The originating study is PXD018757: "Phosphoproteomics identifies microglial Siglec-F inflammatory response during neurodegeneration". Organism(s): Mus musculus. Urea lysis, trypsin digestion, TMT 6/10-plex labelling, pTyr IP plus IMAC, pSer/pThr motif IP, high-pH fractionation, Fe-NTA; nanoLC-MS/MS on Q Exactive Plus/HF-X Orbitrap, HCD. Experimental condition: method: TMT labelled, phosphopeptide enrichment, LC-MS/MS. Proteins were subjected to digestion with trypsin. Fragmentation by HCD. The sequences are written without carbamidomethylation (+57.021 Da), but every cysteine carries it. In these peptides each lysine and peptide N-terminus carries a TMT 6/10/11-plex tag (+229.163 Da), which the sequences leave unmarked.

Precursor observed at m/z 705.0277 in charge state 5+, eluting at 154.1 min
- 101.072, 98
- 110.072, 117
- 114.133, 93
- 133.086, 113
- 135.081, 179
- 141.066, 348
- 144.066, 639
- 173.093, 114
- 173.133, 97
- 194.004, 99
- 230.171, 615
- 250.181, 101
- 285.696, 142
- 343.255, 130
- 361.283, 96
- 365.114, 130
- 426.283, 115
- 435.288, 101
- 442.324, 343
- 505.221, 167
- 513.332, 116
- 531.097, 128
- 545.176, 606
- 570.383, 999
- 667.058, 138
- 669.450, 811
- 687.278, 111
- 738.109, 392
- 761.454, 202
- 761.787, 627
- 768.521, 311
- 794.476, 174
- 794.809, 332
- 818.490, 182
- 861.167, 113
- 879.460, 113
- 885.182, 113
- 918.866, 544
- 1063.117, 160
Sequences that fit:
  IVQVVTAEAVAVLKGEQEKEAQHK | 90%
Modifications: only the fixed ones
Formula: C146[13C]16H274N36[15N]4O45
Theoretical neutral mass: 3520.0800 Da
Precursor error: +6.3 ppm
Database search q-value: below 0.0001
Order not fixed by the main ion series: T6-A7, E8-A9, A11-L13, K14-Q22, H23-K24
Marked peaks:
imm Q	101.072
imm H	110.072
whole tag	230.171
b1	343.255
b2	442.324
y2	513.332
b3	570.383
y11+++	667.058
b4	669.450
y14+++	761.454
b5	768.521
y15+++	794.476
y15+++ M+1	794.809
y17+++	861.167